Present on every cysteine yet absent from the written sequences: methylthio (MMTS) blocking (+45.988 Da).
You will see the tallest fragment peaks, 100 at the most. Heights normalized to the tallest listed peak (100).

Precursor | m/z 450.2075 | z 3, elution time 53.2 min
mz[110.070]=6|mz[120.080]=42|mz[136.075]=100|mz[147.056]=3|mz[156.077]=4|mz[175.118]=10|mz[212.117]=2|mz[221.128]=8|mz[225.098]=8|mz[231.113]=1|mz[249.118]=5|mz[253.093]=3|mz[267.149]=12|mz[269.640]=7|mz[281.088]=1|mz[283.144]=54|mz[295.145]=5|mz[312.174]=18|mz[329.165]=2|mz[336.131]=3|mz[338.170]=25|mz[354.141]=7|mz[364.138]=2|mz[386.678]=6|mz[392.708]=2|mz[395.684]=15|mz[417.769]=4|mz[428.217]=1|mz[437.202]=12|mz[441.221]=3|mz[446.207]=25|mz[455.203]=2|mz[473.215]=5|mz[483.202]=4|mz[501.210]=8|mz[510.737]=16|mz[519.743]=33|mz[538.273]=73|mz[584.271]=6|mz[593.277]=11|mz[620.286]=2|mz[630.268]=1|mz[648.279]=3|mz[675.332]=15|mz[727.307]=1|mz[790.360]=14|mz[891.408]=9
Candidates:
* YFFTN[Deamidated]HPEHR [0.99]
Formula: C63H81N17O17; Calculated monoisotopic mass: 1347.5996 Da; Precursor error: +0.8 ppm; Intensity explained: 89%; Bond coverage: 8 of 9; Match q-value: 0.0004; Measured neutral mass: 1347.601 Da
Peak identities: y1 (175.12), y3 (441.22), y4 (538.27), y4++ (269.64), y5 (675.33), y5++ (338.17), y6 (790.36), y6++ (395.68), y7 (891.41), y7++ (446.21), y8++ (519.74), y9++ (593.28), y5-H2O++ (329.17), y6-H2O++ (386.68), y7-H2O++ (437.20), y8-H2O++ (510.74), y9-H2O++ (584.27), a2 (283.14), internal N[Deamidated]H-CO (225.10), internal N[Deamidated]H (253.09), internal FF-CO (267.15), internal FF (295.15), internal TN[Deamidated]H-H2O (336.13), internal TN[Deamidated]H (354.14), internal FTN[Deamidated]H (501.21), Imm-H (110.07), Imm-F (120.08), Imm-Y (136.08)

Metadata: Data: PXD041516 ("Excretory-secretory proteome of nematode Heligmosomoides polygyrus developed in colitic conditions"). The sample under study is from Heligmosomoides polygyrus bakeri. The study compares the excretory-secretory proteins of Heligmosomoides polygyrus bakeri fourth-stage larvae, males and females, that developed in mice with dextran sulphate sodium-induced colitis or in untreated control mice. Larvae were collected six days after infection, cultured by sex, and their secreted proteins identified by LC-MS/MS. Conditions of this sample: material: excretory-secretory products; time: L4 stage (6 days post infection). Proteins were proteolysed with trypsin. Instrument = LTQ Orbitrap Elite.